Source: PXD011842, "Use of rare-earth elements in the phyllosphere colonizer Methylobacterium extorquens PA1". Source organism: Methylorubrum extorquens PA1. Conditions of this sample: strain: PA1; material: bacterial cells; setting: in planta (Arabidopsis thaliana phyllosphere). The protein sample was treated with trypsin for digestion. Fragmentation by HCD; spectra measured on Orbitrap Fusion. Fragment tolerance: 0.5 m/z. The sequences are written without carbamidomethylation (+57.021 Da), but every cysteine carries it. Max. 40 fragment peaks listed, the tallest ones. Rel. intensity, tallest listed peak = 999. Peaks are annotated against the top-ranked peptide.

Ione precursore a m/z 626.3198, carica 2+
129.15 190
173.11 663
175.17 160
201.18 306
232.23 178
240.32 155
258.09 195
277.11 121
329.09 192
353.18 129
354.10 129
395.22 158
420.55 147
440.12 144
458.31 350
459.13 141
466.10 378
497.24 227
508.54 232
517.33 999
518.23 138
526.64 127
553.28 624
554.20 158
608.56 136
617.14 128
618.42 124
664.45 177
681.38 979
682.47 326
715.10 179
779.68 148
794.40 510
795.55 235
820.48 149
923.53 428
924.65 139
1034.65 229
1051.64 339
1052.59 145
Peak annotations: 175.17 is y1 +R, 232.23 is y2 +G, 395.22 is y3 +Y, 466.10 is y4 +A, 553.28 is y5 +S, 277.11 is y5 2+, 681.38 is y6 +Q, 794.40 is y7 +I, 923.53 is y8 +E, 1051.64 is y9 +Q, 526.64 is y9 2+, 201.18 is b2 +SL, 329.09 is b3 +Q, 458.31 is b4 +E, 664.45 is y6-NH3, 517.33 is y9-H2O 2+, 173.11 is a2, 459.13 is b4 13C, 554.20 is y5 13C, 682.47 is y6 13C, 795.55 is y7 13C, 924.65 is y8 13C, 1052.59 is y9 13C
Putative IDs:
1. SLQEIQSAYGR [0.99]
Formula: C53H86N16O19
Calculated mass: 1250.6255 Da
Error: -0.4 ppm
Explained intensity: 74%
Bond coverage: 9 of 10
Measured neutral mass: 1250.625 Da
Residues whose order the peaks leave open: S1-L2